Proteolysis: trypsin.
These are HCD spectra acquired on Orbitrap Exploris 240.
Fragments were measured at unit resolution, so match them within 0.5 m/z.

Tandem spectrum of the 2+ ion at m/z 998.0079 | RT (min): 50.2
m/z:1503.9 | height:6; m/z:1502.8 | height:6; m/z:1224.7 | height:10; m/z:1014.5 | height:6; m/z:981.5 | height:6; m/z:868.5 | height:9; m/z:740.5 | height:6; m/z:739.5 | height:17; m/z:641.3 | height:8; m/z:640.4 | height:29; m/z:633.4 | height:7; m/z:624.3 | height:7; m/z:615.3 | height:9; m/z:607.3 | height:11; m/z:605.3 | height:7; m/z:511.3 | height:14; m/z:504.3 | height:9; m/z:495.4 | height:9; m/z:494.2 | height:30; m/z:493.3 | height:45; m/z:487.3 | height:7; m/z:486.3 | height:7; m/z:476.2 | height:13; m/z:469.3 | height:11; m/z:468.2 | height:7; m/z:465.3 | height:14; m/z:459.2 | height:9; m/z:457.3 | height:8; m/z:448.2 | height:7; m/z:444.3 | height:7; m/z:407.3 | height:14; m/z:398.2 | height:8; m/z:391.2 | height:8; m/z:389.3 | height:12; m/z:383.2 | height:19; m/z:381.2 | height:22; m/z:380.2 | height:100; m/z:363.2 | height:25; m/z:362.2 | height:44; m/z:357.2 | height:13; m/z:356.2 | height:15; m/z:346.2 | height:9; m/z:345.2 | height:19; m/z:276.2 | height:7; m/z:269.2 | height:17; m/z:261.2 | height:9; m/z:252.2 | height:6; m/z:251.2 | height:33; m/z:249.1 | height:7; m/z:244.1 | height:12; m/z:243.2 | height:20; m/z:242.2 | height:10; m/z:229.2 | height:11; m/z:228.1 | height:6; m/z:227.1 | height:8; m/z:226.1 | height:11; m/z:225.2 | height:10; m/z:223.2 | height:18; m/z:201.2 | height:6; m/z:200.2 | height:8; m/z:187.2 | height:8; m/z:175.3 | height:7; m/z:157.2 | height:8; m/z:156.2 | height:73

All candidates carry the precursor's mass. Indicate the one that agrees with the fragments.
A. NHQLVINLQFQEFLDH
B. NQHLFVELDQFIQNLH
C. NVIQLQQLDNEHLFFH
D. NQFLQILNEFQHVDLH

Answer: B

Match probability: 99%
Interpreted peaks: 156.2 -> y1; 269.2 -> y2; 383.2 -> y3; 511.3 -> y4; 624.3 -> y5; 1014.5 -> y8; 1502.8 -> y12; 243.2 -> b2; 380.2 -> b3; 493.3 -> b4; 640.4 -> b5; 739.5 -> b6; 868.5 -> b7; 981.5 -> b8; 1224.7 -> b10; 251.2 -> y2-18; 607.3 -> y5-17; 225.2 -> b2-18; 226.1 -> b2-17; 362.2 -> b3-18; 476.2 -> b4-17; 465.3 -> a4; 381.2 -> b3+i; 641.3 -> b5+i; 740.5 -> b6+i; 1503.9 -> y12+i